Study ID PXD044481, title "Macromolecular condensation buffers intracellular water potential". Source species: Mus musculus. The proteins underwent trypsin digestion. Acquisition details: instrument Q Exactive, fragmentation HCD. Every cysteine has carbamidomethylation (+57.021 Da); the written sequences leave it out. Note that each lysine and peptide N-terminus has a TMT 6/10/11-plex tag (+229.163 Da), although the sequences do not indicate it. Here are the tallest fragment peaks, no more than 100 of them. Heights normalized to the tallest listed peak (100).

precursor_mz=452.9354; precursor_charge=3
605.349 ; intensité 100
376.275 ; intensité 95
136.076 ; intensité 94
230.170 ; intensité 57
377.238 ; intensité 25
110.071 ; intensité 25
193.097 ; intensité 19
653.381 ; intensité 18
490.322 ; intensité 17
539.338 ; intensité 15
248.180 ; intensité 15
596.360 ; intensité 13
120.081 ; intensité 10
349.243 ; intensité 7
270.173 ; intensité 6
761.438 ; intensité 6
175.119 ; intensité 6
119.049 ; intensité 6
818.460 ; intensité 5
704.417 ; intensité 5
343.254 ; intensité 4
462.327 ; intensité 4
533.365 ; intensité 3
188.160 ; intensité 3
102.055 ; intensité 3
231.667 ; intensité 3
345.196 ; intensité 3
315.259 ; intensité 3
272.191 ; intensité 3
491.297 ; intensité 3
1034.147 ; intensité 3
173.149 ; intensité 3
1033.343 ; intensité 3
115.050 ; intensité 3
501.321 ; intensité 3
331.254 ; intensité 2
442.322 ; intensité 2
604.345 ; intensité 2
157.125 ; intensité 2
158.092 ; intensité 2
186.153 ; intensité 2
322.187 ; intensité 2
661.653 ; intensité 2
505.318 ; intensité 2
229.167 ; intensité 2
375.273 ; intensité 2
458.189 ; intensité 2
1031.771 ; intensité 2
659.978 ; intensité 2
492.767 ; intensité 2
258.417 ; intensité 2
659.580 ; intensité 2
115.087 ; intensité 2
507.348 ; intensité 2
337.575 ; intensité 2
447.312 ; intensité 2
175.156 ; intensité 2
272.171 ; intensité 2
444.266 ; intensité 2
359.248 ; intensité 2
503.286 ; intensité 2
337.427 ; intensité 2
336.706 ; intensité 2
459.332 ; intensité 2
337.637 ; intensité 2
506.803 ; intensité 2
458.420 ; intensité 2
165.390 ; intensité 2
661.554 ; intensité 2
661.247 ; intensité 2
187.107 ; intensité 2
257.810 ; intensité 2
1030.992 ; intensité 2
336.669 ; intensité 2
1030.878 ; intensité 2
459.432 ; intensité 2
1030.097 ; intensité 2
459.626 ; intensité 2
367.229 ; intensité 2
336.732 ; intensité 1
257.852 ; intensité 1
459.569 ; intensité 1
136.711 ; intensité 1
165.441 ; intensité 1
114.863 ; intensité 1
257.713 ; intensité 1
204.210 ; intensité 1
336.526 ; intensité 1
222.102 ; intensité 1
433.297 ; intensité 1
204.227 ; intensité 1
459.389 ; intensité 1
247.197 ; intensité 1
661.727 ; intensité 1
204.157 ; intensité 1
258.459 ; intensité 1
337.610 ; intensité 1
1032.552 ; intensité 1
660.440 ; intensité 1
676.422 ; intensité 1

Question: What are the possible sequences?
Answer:
  FIDVGGYK: 0.99

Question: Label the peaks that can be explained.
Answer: internal-GG at 115.050; Imm-F at 120.081; Imm-Y at 136.076; intact tag at 230.170; y2++ at 270.173; a1 at 349.243; y1-NH3 at 359.248; y1 at 376.275; b1 at 377.238; a2 at 462.327; b2 at 490.322; y2 at 539.338; y3 at 596.360; b3 at 605.349; y4 at 653.381; a4 at 676.422; b4 at 704.417; b5 at 761.438; b6 at 818.460

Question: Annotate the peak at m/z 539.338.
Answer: The ion observed at m/z 539.338 is y2. It represents the last 2 residues (YK), charge 1+.